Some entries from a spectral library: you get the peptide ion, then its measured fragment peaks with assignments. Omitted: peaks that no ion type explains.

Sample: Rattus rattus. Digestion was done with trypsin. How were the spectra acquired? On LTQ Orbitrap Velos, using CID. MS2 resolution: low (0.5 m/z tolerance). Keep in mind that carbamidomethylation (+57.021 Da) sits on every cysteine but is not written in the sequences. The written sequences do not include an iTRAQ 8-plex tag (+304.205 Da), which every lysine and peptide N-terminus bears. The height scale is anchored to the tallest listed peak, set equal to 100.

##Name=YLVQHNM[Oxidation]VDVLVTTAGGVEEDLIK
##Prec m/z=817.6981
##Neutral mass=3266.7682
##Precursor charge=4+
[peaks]
451.32|100 [y1] / 452.33|9 [y1 13C] / 563.37|6 [b2-H2O] / 564.38|72 [y2] / 565.37|11 [y2 13C] /
653.59|10 [b8 2+] / 677.54|15 [y3] / 710.81|12 [b9 2+] / 760.60|44 [b10 2+] / 792.52|25 [y4] /
793.63|7 [y4 13C] / 866.68|92 [b12 2+] / 917.28|24 [b13 2+] / 921.61|26 [y5] / 922.64|10 [y5 13C] /
967.78|10 [b14 2+] / 1002.92|7 [b15 2+] / 1031.89|32 [y17 2+ or b16 2+] / 1032.58|9 [y6-H2O] / 1050.64|26 [y6] /
1051.59|15 [y6 13C] / 1060.01|22 [b17 2+] / 1109.93|29 [b18 2+] / 1174.40|7 [b19 2+] / 1263.76|6 [y9] /
1296.37|31 [b21 2+] / 1352.71|9 [b22 2+] / 1409.46|10 [b23 2+]
//
Certainty: 98%

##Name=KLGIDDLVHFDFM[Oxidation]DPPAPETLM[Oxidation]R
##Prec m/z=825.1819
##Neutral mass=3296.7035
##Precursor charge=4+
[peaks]
369.30|4 [b1 2+] / 510.94|4 [b4 2+] / 514.43|30 [y9 2+] / 621.47|20 [b11 3+] / 626.01|16 [b6 2+] /
670.81|10 [b12 3+] / 682.34|11 [b7 2+] / 718.85|4 [y12 2+] / 719.82|16 [b13 3+] / 732.25|27 [b8 2+] /
745.42|6 [y6-NH3] / 757.97|100 [b14 3+] / 762.48|32 [y6] / 763.46|12 [y6 13C] / 790.49|13 [b15 3+] /
930.57|20 [y8] / 1027.54|85 [y9] / 1028.59|36 [y9 13C] / 1078.68|6 [b13 2+] / 1136.31|52 [b14 2+] /
1142.63|5 [y10] / 1250.92|3 [b6] / 1462.91|4 [b8] / 1463.95|4 [b8 13C]
//
Certainty: 99%